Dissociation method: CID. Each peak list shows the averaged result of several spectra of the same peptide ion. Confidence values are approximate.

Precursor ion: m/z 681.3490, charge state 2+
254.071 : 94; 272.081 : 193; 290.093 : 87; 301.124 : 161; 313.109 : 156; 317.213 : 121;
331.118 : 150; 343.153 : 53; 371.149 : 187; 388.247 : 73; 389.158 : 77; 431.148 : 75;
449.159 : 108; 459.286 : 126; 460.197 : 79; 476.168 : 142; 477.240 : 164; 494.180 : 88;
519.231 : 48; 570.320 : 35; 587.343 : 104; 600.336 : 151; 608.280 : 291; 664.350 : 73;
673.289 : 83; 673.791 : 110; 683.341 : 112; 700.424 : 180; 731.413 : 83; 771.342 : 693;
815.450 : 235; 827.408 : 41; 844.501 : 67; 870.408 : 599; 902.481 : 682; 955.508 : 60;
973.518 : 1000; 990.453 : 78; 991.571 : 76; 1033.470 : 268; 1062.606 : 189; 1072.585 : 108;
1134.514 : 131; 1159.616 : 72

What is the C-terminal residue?
Lysine (K)

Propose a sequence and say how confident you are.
{"DSSVASDLQAAGLK": 0.99}

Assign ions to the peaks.
272.081  b3-H2O
290.093  b3
317.213  y3
371.149  b4-H2O
388.247  y4
389.158  b4
459.286  y5
460.197  b5
570.320  y6-NH3
587.343  y6
700.424  y7
815.450  y8
902.481  y9
955.508  y10-H2O
973.518  y10
1072.585  y11
1159.616  y12

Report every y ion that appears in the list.
y3, y4, y5, y6, y7, y8, y9, y10, y11 and y12.

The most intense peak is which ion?
m/z 973.518 is identified as y10, representing the last 10 residues (ASDLQAAGLK), charge 1+.

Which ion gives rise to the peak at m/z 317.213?
At m/z 317.213 the ion is y3, which denotes the last 3 residues (GLK), charge 1+.

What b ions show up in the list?
b3, b4 and b5.